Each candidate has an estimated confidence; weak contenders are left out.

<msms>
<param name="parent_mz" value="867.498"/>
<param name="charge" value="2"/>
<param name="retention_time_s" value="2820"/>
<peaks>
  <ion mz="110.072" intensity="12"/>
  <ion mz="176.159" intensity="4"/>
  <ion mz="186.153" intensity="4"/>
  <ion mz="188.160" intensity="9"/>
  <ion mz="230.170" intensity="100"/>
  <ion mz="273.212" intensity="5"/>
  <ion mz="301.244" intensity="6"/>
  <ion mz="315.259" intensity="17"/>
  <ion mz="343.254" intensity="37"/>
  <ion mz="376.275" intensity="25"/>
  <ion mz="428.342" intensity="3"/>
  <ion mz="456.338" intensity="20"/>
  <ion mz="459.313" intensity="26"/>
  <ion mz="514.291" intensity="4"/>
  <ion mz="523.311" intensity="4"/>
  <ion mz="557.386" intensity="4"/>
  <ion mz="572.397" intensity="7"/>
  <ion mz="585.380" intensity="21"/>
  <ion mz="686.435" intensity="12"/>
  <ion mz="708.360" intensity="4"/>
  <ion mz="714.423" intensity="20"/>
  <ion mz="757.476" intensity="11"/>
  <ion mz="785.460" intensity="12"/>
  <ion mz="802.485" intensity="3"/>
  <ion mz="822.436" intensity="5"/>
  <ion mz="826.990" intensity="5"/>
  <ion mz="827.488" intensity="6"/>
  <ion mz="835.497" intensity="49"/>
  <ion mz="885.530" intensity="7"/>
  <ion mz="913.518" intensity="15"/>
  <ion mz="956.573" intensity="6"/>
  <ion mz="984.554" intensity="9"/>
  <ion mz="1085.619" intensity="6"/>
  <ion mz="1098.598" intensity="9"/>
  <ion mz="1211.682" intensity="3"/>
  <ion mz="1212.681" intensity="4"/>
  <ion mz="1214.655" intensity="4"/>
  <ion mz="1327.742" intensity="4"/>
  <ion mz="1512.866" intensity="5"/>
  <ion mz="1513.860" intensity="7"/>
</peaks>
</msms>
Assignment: (tmt)-LLEEAQANIM(ox)K(tmt)
Confidence: confident
Formula: C70[13C]8H134N16[15N]2O23S
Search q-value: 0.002
Neutral mass: 1732.981 Da
Residues whose order the peaks leave open: none
Fragment ions:
376.275,y1
523.311,y2
343.254,b1
456.338,b2
585.380,b3
714.423,b4
785.460,b5
913.518,b6
984.554,b7
1098.598,b8
1211.682,b9
459.313,y2-CH4SO
572.397,y3-CH4SO
686.435,y4-CH4SO
757.476,y5-CH4SO
956.573,y7-CH4SO
1085.619,y8-CH4SO
1214.655,y9-CH4SO
1327.742,y10-CH4SO
315.259,a1
428.342,a2
557.386,a3
885.530,a6
835.497,prec-CH4SO 2+
230.170,cleaved tag
1212.681,b9 isotope

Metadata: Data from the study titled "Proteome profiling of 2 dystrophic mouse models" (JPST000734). Sample species: Mus musculus. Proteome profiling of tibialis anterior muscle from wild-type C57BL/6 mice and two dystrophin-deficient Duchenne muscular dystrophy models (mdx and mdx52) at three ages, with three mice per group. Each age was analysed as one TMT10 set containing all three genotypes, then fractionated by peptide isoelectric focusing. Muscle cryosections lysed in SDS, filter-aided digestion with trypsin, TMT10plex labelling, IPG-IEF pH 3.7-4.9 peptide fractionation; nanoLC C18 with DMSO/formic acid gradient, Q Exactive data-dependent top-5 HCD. Sample conditions: strain: C57BL/6 background; material: tibialis anterior muscle; health: mixed: healthy and Duchenne muscular dystrophy models; multiplexed genotypes: wild type, mdx, mdx52 (3 mice each); fraction: IEF fraction 50. The protease here was trypsin. The measurements used Q Exactive as the mass spectrometer and HCD for fragmentation.